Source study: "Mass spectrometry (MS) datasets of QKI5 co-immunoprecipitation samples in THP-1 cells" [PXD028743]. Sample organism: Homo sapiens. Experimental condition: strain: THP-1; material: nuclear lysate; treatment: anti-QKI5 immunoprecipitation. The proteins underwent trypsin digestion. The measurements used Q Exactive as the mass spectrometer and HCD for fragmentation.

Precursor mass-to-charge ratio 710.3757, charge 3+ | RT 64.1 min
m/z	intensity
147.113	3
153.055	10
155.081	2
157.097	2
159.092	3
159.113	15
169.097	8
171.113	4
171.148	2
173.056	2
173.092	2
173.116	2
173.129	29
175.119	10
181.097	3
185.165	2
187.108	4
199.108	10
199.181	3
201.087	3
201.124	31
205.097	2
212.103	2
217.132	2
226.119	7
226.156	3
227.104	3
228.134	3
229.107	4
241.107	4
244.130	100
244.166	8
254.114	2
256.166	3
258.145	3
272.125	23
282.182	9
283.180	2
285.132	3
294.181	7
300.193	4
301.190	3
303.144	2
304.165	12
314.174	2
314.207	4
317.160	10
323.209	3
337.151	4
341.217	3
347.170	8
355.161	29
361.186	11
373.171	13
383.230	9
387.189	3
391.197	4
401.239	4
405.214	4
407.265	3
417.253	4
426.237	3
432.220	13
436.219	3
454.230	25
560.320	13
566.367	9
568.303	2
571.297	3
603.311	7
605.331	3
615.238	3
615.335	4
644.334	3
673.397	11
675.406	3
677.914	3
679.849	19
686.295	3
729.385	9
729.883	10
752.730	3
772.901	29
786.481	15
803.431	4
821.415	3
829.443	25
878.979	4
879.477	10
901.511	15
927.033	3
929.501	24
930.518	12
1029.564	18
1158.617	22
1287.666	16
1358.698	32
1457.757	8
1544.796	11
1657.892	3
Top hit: (cam)-DVTVLSVAEEQDLLKQER, 0.70; else D(cam)VTVLSVAEEQDLLKQER, 0.15
These differ only in where the modification sits.
Protein's organism: Homo sapiens
Labelled peaks (first sequence): 175.119 -> y1, 304.165 -> y2, 432.220 -> y3, 560.320 -> y4, 673.397 -> y5, 786.481 -> y6, 901.511 -> y7, 1029.564 -> y8, 1158.617 -> y9, 1287.666 -> y10, 644.334 -> y10^2, 1358.698 -> y11, 679.849 -> y11^2, 1457.757 -> y12, 729.385 -> y12^2, 1544.796 -> y13, 772.901 -> y13^2, 1657.892 -> y14, 829.443 -> y14^2, 878.979 -> y15^2, 929.501 -> y16^2, 173.056 -> b1, 272.125 -> b2, 373.171 -> b3, 571.297 -> y9-NH3^2, 254.114 -> b2-H2O, 355.161 -> b3-H2O, 454.230 -> b4-H2O, 244.130 -> a2, 159.113 -> int SV-CO, 169.097 -> int SV-H2O, 171.113 -> int VA, 173.092 -> int AE-CO, 173.129 -> int VT-CO, 187.108 -> int SV, 201.087 -> int AE, 201.124 -> int VT, 258.145 -> int SVA, 282.182 -> int VTV-H2O, 300.193 -> int VTV, 314.207 -> int TVL, 387.189 -> int SVAE, 401.239 -> int TVLS, 729.883 -> y12^2 iso1